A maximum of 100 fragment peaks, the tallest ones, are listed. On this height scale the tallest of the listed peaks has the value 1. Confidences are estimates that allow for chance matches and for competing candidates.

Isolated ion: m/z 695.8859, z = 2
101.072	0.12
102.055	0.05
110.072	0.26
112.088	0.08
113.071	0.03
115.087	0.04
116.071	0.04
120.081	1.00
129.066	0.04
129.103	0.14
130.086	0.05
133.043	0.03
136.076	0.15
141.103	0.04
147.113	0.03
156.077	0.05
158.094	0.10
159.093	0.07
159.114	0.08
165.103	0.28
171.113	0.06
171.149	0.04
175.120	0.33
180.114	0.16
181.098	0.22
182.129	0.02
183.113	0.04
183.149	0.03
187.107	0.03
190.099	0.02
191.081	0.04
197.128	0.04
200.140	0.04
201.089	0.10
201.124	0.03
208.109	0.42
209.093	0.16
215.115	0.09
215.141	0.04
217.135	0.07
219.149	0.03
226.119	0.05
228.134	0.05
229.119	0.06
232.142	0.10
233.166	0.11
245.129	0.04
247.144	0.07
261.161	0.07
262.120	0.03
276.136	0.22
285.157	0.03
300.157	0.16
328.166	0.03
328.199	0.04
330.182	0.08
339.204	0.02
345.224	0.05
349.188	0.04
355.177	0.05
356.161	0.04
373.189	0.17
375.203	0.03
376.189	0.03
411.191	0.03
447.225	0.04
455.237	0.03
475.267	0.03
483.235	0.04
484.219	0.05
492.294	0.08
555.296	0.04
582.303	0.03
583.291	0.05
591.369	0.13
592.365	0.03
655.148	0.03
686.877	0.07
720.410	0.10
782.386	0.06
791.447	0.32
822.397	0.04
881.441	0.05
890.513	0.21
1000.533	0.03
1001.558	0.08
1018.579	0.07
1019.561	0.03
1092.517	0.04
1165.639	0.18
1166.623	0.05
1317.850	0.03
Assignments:
y(1) +R	175.120
y(2) +G	232.142
y(3) +I	345.224
y(4) +F	492.294
y(5) +V	591.369
y(6) +E	720.410
y(7) +A	791.447
y(8) +V	890.513
y(9) +Q	1018.579
y(10) +F	1165.639
b(2) +QP	226.119
b(3) +F	373.189
y(1)-NH3	158.094
y(2)-NH3	215.115
y(3)-NH3	328.199
y(4)-NH3	475.267
y(9)-NH3	1001.558
b(2)-H2O	208.109
b(2)-NH3	209.093
b(3)-H2O	355.177
b(3)-NH3	356.161
b(4)-H2O	483.235
b(4)-NH3	484.219
b(5)-H2O	582.303
b(5)-NH3	583.291
b(7)-H2O	782.386
b(8)-H2O	881.441
a(1)	101.072
precursor-H2O^2+	686.877
internal VA	171.113
internal QV-CO	200.140
internal AE	201.089
internal EV-CO	201.124
internal PF-CO	217.135
internal VF-CO	219.149
internal QV	228.134
internal EV	229.119
internal FI-CO	233.166
internal PF	245.129
internal VF	247.144
internal FI	261.161
internal FQ	276.136
internal VAE	300.157
internal FQV	375.203
internal EVF	376.189
internal AEVF	447.225
imm. E	102.055
imm. R-NH3	112.088
imm. F	120.081
Sequence: QPFQVAEVFIGR (99%)
Modified residues: none
Chemical formula: C65H99N17O17
Calculated monoisotopic mass: 1389.7405 Da
Precursor error: +12.0 ppm
Explained intensity: 68%
Backbone bonds with an ion: 10 of 11
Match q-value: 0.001
Termini: one end was not made by the enzyme

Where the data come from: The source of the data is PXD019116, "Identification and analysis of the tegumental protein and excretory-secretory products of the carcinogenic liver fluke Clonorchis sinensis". The study covers Rattus norvegicus and Clonorchis sinensis. Experimental condition: time: adult stage. The protease used was trypsin. Which instrument? LTQ Orbitrap Elite.